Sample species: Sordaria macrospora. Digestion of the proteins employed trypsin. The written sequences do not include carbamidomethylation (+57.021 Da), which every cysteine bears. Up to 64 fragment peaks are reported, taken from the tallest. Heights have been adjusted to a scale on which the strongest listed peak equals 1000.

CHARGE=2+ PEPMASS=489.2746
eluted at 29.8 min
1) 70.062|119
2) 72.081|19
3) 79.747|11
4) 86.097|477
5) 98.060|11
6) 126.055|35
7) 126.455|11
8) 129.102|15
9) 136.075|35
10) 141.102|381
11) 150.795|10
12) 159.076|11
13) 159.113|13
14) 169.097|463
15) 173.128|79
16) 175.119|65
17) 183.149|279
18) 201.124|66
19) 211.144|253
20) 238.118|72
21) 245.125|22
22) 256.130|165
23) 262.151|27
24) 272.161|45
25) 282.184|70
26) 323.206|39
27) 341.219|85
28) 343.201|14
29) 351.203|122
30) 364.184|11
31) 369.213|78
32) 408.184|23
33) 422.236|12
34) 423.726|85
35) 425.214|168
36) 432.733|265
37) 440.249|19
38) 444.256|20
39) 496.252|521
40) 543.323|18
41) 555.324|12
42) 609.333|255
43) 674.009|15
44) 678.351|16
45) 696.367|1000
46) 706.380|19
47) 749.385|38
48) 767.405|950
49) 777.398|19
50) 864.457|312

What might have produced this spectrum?
LPASIAYSR [0.99]

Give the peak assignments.
mz,ion
175.12,y1
262.15,y2
425.21,y3
496.25,y4
609.33,y5
696.37,y6
767.41,y7
864.46,y8
432.73,y8 2+
211.14,b2
282.18,b3
369.21,b4
245.13,y2-NH3
408.18,y3-NH3
678.35,y6-H2O
423.73,y8-H2O 2+
351.20,b4-H2O
183.15,a2
341.22,a4
141.10,int. PA-CO
159.08,int. AS
169.10,int. PA
173.13,int. SI-CO
201.12,int. SI
238.12,int. PAS-H2O
256.13,int. PAS
272.16,int. ASI
440.25,int. PASIA
86.10,imm. L/I
136.08,imm. Y

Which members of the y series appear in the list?
y1, y2, y3, y4, y5, y6, y7 and y8.

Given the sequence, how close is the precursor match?
Taking 489.2744 as the calculated m/z, the error equals +0.5 ppm.